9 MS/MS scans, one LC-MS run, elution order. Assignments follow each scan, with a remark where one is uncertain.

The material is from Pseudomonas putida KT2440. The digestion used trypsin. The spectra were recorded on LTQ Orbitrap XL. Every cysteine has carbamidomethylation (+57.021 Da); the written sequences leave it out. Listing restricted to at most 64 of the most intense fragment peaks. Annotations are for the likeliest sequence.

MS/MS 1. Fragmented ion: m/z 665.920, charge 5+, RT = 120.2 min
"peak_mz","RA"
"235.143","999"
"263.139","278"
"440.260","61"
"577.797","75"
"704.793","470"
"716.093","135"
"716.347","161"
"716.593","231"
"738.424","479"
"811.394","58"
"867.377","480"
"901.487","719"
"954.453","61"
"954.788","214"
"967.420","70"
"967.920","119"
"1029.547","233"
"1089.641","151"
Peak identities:
| m/z | ion |
|---|---|
| 440.260 | y4 |
| 738.424 | y7 |
| 901.487 | y8 |
| 1029.547 | y9 |
| 811.394 | y21 3+ |
| 263.139 | b2 |
| 235.143 | a2 |
Best match: VYAEPGYNDHRENPEDPVDVQYAQVHGVK
Estimated probability: 30%
Could also be: VYAEPGFNDHRENPEDPVEVQYAQVHGVK as its M+2 isotope [25%]; something else [45%]

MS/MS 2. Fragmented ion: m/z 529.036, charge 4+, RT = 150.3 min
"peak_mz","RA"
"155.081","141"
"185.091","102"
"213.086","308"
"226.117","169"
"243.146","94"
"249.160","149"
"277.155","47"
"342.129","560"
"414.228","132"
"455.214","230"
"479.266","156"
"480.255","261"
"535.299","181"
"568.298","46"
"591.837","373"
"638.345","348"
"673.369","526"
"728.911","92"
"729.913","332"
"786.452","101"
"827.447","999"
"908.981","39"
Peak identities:
| m/z | ion |
|---|---|
| 480.255 | y4 |
| 827.447 | y7 |
| 414.228 | y7 2+ |
| 535.299 | y9 2+ |
| 591.837 | y10 2+ |
| 673.369 | y11 2+ |
| 729.913 | y12 2+ |
| 786.452 | y13 2+ |
| 638.345 | y16 3+ |
| 185.091 | PD-CO internal |
| 213.086 | PD internal |
| 226.117 | GAP internal |
| 243.146 | NK internal |
| 249.160 | LY-CO internal |
| 277.155 | LY internal |
| 342.129 | PDE internal |
| 455.214 | PDEI internal |
| 568.298 | PDEIL internal |
Best match: AGAPDEILYINKPHIGTFR as its M+1 isotope
Estimated probability: 90%
Could also be: none in contention

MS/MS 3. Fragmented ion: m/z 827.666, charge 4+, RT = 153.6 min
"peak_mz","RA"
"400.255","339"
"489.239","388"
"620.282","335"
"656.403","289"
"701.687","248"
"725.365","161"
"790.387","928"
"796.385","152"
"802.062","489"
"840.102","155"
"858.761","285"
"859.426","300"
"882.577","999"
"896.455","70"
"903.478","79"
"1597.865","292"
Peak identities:
| m/z | ion |
|---|---|
| 489.239 | y5 |
| 620.282 | y6 |
| 790.387 | y8 |
| 903.478 | y9 |
| 701.687 | b19 3+ |
| 725.365 | b20 3+ |
| 802.062 | b22 3+ |
| 858.761 | b24 3+ |
| 896.455 | b25 3+ |
Best match: RDSVIISLHCHNDRGTGIAATELGLMAGADR as its M+1 isotope
Estimated probability: 30%
Could also be: RDSVLISLHCHNDRGTGIAATELGLMAGADR as its M+1 isotope [30%]; something else [40%]

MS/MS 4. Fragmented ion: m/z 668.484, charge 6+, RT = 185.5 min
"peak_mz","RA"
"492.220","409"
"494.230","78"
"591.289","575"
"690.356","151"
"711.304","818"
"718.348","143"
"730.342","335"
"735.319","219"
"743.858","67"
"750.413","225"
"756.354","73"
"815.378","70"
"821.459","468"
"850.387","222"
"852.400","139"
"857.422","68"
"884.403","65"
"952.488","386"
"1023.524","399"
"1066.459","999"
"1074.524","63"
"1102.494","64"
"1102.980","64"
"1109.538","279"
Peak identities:
| m/z | ion |
|---|---|
| 492.220 | y4 |
| 591.289 | y5 |
| 690.356 | y6 |
| 850.387 | y7 |
| 494.230 | y8 2+ |
| 1066.459 | y18 2+ |
| 711.304 | y18 3+ |
Best match: AGVMLEDGPAKFTDIQKAPGGEGFNHWYHCVVMEGR as its M+2 isotope
Estimated probability: 60%
Could also be: something else [40%]

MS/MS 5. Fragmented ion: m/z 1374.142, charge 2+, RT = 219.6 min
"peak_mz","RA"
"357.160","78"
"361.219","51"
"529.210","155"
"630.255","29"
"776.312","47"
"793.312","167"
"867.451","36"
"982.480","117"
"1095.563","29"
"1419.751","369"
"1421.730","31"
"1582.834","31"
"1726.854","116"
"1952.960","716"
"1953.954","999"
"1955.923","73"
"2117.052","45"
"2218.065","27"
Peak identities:
| m/z | ion |
|---|---|
| 361.219 | y3 |
| 867.451 | y7 |
| 982.480 | y8 |
| 1095.563 | y9 |
| 1419.751 | y12 |
| 1582.834 | y13 |
| 1726.854 | y15 |
| 1952.960 | y17 |
| 529.210 | b5 |
| 630.255 | b6 |
| 793.312 | b7 |
| 357.160 | PMQ internal |
| 1953.954 | y17 isotope |
Best match: GPMQDTYPEGSYPQVIDELTYSVR as its M+2 isotope
Estimated probability: 90%
Could also be: none in contention

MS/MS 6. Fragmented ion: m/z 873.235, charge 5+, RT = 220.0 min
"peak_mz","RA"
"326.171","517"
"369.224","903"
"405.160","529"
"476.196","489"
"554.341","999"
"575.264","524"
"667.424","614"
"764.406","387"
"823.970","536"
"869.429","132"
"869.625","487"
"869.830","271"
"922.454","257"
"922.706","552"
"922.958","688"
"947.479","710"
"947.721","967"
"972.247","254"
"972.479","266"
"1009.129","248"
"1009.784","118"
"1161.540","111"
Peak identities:
| m/z | ion |
|---|---|
| 369.224 | y3 |
| 554.341 | y5 |
| 667.424 | y6 |
| 823.970 | y15 2+ |
| 405.160 | b3 |
| 476.196 | b4 |
| 575.264 | b5 |
| 1009.129 | b28 3+ |
| 869.429 | parent-NH3 5+ |
| 326.171 | PLD internal |
| 869.625 | parent-NH3 5+ isotope |
| 869.830 | parent-NH3 5+ 2nd isotope |
Best match: CPFAVVGEATEEQHLTVSDSHFGNTPVDMPLDVLLGKPPR as its M+2 isotope
Estimated probability: 55%
Could also be: something else [45%]

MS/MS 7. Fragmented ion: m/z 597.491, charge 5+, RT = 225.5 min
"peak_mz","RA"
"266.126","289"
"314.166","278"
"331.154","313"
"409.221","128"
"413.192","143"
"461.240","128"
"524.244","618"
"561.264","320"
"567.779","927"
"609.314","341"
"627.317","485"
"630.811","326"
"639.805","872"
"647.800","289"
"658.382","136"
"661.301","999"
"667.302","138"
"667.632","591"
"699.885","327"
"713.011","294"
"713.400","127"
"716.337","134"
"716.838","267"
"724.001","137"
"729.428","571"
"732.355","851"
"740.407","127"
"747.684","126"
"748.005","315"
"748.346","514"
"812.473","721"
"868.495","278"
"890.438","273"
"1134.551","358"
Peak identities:
| m/z | ion |
|---|---|
| 409.221 | y3 |
| 524.244 | y4 |
| 661.301 | y5 |
| 331.154 | y5 2+ |
| 732.355 | y6 |
| 647.800 | y11 2+ |
| 716.337 | y12 2+ |
| 667.302 | y16 3+ |
| 724.001 | y18 3+ |
| 747.684 | y19 3+ |
| 266.126 | b2 |
| 413.192 | b3 |
| 627.317 | b5 |
| 314.166 | b5 2+ |
| 740.407 | b6 |
| 609.314 | b5-H2O |
| 667.632 | y16 3+ isotope |
| 716.838 | y12 2+ isotope |
Best match: HQFITLAGIHNMWHGMFNLAHDYAR as its M+3 isotope
Estimated probability: 95%
Could also be: HQFITLAGIHN(deam)MWHGMFNLAHDYAR as its M+2 isotope [5%]

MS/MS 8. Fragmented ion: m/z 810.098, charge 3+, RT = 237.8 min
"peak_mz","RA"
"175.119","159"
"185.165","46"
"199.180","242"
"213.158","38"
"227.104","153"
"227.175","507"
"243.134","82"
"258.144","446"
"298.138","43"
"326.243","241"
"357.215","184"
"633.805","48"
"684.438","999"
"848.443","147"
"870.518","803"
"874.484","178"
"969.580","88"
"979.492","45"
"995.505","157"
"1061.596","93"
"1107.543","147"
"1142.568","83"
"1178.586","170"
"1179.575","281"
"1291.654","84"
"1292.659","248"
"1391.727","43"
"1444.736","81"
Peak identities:
| m/z | ion |
|---|---|
| 175.119 | y1 |
| 684.438 | y6 |
| 870.518 | y7 |
| 969.580 | y8 |
| 1444.736 | y13 |
| 979.492 | y18 2+ |
| 258.144 | b3 |
| 357.215 | b4 |
| 185.165 | VL-CO internal |
| 213.158 | VL internal |
| 243.134 | EI internal |
Best match: SAVVLGDVEIGEDSSVWPLTVVR as its M+1 isotope
Estimated probability: 90%
Could also be: none in contention

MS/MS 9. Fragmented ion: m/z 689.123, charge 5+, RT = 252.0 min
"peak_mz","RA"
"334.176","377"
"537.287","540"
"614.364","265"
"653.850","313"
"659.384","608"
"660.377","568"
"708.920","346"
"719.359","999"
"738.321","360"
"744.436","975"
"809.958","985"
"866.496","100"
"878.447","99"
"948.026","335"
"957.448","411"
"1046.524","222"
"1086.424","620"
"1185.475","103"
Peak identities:
| m/z | ion |
|---|---|
| 537.287 | y4 |
| 878.447 | y7 |
| 957.448 | y16 2+ |
| 738.321 | b7 |
| 1086.424 | b10 |
| 1185.475 | b11 |
Best match: DAHPM(ox)AVMCGVVGALSAFYHDSLDINNPQHR as its M+3 isotope
Estimated probability: 60%
Could also be: something else [40%]